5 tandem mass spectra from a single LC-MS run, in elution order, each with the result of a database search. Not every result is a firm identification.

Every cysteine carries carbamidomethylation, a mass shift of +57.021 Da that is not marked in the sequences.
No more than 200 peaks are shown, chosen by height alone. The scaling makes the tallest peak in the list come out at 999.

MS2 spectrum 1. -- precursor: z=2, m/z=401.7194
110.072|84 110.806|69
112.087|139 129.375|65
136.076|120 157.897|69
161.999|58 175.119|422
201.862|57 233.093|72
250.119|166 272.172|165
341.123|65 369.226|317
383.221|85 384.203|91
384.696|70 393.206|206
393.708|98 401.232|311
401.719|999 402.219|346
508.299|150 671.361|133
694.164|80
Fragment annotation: none
Peptide matches: unidentified
Precursor neutral mass: 801.424 Da

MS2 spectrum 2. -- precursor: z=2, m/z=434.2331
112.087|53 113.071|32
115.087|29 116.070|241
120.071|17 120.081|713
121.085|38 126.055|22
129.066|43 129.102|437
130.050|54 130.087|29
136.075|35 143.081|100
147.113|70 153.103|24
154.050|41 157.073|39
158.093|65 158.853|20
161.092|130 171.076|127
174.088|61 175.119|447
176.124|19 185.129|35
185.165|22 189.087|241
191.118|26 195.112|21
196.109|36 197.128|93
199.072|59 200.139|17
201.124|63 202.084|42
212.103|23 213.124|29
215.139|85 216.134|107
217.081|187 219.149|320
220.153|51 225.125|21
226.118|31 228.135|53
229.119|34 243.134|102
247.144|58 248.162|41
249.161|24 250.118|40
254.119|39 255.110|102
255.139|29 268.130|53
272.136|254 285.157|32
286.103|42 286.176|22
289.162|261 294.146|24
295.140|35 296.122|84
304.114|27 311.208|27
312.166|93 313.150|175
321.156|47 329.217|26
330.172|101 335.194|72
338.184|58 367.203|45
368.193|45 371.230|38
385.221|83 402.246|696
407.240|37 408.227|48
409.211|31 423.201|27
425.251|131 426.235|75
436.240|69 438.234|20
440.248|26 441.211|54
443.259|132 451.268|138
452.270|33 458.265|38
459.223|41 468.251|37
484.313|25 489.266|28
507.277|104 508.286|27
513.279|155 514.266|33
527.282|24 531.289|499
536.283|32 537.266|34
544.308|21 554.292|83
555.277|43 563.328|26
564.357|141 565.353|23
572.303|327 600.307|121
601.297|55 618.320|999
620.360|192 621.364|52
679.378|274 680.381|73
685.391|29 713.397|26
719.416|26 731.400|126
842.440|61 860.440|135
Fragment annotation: immonium R-17 = 112.09 | immonium Y = 136.08 | y1-17 = 158.09 | a2 = 161.09 | b2-18 = 171.08 | y1 = 175.12 | y1 M+1 = 176.12 | b2 = 189.09 | b3-18 = 286.10 | b3 = 304.11 | y2-17 = 321.16 | y2 = 338.18 | y3 = 451.27 | y3 M+1 = 452.27 | y4 = 564.36 | y5 = 679.38 | y5 M+1 = 680.38
Peptide matches: {"STDILYR": "80%", "other": "20%"}
Precursor neutral mass: 866.452 Da
Likely also present: NSKIEISELNR (3+, m/z 434.91): b2 = 202.08 | y2 = 289.16 | y3 = 402.25 | b4 = 443.26 | y4 = 531.29 | b5 = 572.30 | y5 = 618.32 | b6 = 685.39 | y6 = 731.40

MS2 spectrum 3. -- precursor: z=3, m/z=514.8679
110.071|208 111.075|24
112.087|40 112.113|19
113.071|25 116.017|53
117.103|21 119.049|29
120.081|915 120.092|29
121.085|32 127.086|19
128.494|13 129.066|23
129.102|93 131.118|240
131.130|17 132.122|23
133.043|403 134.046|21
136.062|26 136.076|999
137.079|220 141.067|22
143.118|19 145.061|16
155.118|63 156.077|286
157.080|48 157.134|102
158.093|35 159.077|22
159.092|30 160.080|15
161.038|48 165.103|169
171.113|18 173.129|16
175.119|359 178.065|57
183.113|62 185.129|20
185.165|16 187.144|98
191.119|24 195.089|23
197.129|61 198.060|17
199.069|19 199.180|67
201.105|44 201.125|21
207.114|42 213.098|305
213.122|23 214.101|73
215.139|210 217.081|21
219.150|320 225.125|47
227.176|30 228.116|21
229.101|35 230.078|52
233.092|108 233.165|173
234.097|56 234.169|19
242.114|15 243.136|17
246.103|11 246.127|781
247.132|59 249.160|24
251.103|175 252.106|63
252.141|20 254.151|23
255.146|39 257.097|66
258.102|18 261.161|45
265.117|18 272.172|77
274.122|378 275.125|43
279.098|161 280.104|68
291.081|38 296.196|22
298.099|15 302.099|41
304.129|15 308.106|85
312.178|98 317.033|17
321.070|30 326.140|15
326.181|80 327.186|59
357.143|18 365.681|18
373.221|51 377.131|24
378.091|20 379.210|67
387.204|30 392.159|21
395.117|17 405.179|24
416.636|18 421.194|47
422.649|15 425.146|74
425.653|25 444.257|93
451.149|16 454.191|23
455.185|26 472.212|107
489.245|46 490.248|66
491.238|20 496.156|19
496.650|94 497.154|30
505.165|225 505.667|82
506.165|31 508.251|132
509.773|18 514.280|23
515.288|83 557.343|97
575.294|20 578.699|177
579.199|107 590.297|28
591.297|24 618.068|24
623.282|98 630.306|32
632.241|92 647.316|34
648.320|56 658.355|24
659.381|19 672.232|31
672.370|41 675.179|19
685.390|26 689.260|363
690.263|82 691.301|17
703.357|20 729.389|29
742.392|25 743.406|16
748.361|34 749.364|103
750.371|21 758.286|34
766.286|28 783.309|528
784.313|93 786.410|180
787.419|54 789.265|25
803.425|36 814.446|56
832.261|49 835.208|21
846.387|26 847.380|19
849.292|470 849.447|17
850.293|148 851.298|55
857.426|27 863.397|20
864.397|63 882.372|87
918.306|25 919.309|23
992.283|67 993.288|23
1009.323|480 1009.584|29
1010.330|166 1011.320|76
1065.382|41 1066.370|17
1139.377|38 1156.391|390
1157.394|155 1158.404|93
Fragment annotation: none
Peptide matches: none found
Precursor neutral mass: 1541.582 Da

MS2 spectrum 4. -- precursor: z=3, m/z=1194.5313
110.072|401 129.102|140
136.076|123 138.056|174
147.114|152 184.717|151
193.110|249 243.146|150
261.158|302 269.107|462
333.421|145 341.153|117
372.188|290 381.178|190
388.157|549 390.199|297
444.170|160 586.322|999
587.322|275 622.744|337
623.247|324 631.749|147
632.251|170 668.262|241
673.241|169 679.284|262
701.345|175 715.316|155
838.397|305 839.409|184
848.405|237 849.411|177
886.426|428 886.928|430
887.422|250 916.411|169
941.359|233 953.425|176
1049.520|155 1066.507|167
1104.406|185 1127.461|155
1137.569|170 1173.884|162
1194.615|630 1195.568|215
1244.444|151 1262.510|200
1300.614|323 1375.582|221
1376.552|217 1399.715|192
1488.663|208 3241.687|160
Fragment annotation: immonium H = 110.07 | y1-18 = 129.10 | immonium Y = 136.08 | y1 = 147.11 | y2-18 = 243.15 | y2 = 261.16 | b2 = 269.11 | y3-18 = 372.19 | b3-18 = 388.16 | y3 = 390.20 | y5 = 586.32 | y5 M+1 = 587.32 | b11-18^2+ = 622.74 | b11-18^2+ M+1 = 623.25 | b11^2+ = 631.75 | b11^2+ M+1 = 632.25 | b5 = 668.26 | b12-18^2+ = 679.28 | y6 = 701.35 | y7 = 838.40 | b16^2+ = 916.41 | b8 = 941.36 | y8 = 953.43 | y9 = 1066.51 | b9 = 1104.41 | y10 = 1137.57 | b11 = 1262.51 | y11 = 1300.61 | b12 = 1375.58 | b13 = 1488.66
Peptide matches: {"HMHFDGTDYGTLLSQQM(+15.99)GM(+15.99)VYALDHDPVENK": "99%"}
Modified residues: oxidation on M17 and oxidation on M19
Theoretical neutral mass: 3580.5697 Da
Explained intensity: 61%
Species: Homo sapiens
Precursor neutral mass: 3580.572 Da

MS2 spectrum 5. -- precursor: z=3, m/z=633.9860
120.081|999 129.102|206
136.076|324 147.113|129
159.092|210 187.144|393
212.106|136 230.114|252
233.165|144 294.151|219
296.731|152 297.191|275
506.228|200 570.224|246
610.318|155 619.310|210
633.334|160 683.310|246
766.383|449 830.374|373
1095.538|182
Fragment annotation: immonium F = 120.08 | y1-18 = 129.10 | y1 = 147.11 | b3-18 = 212.11 | b3 = 230.11 | y2 = 294.15 | y4-64 = 506.23 | y4 = 570.22 | b7-18 = 610.32 | y5-64 = 619.31 | y5 = 683.31 | y6-64 = 766.38 | y6 = 830.37 | y9-64 = 1095.54
Peptide matches: {"GATIVDALDTLFIM(+15.99)EM(+15.99)K": "90%"}
Modified residues: oxidation on M14 and oxidation on M16
Theoretical neutral mass: 1898.9369 Da
Explained intensity: 71%
Species: Homo sapiens
Precursor neutral mass: 1898.936 Da

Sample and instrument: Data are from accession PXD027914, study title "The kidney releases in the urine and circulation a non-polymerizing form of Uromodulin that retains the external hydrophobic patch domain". The sample comes from Homo sapiens. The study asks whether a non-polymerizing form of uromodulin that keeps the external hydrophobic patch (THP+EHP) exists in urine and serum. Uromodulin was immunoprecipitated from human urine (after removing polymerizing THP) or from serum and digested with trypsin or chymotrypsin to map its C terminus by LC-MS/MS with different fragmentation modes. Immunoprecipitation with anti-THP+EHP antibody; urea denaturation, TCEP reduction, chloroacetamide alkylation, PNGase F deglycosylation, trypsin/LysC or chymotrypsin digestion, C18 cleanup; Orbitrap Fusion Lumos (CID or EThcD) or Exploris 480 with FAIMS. Sample details: material: urine; method: Orbitrap Exploris 480, FAIMS 3 compensation voltages, 180 min gradient. The protease used was trypsin. The experiment used HCD for fragmentation.